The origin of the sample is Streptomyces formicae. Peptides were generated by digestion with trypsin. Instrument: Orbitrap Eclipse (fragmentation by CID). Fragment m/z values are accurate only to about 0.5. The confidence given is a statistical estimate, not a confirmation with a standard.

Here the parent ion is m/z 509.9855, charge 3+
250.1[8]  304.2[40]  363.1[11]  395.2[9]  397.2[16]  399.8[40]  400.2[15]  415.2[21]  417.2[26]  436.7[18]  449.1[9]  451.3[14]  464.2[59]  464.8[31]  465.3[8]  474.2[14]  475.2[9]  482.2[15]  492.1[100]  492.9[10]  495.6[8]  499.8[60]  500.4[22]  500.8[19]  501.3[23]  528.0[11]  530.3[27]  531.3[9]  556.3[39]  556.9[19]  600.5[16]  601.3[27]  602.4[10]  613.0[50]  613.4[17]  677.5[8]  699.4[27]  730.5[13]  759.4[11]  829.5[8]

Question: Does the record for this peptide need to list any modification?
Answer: Yes, it carries a TMTpro tag on the N-terminus.

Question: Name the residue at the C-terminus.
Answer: R, arginine.

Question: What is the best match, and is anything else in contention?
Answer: (tmtpro)-VPVVVEAILER
Confidence: 99%

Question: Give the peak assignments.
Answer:
  499.8 b7^2+
  464.2 b6^2+
  613.0 b9^2+
  399.8 b5^2+
  304.2 y2
  556.3 b8^2+
  601.3 y5
  530.3 y4
  699.4 b4
  417.2 y3
  501.3 b2
  415.2 y7^2+
  600.5 b3
  602.4 y5 13C
  531.3 y4 13C
  677.5 b10^2+
  829.5 y7

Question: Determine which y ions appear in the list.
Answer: y2, y3, y4, y5 and y7.

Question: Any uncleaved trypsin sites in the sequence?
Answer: No, none.

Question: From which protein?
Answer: Glyoxylate carboligase (KY5_6534, A0A291QIZ6), residues 548 to 558 (not unique: other genes encoding it, 1).